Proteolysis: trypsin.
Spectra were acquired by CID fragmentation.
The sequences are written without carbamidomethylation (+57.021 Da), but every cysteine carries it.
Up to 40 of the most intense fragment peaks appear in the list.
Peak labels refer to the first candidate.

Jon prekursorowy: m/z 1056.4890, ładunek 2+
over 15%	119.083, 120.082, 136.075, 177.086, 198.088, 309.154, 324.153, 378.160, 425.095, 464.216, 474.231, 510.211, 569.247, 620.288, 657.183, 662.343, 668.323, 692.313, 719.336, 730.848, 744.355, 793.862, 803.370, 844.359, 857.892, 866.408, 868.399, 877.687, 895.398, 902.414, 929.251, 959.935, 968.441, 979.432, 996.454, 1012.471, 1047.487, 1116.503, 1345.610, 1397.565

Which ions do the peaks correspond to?
Imm-F 120.082 | Imm-Y 136.075 | y2 177.086 | y3 324.153 | int(YDV) 378.160 | y5 510.211 | b5 569.247 | b6 668.323 | y7-H2O 692.313 | b16-NH3²⁺ 857.892 | b16²⁺ 866.408 | y9 868.399 | b8 902.414 | b18-NH3²⁺ 959.935 | b18²⁺ 968.441 | y10-NH3 979.432 | y10 996.454 | p-H2O²⁺ 1047.487 | b10 1116.503 | b12 1345.610

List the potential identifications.
TCHGIVAYDVQTGTVEGFSA
Conf.: 0.99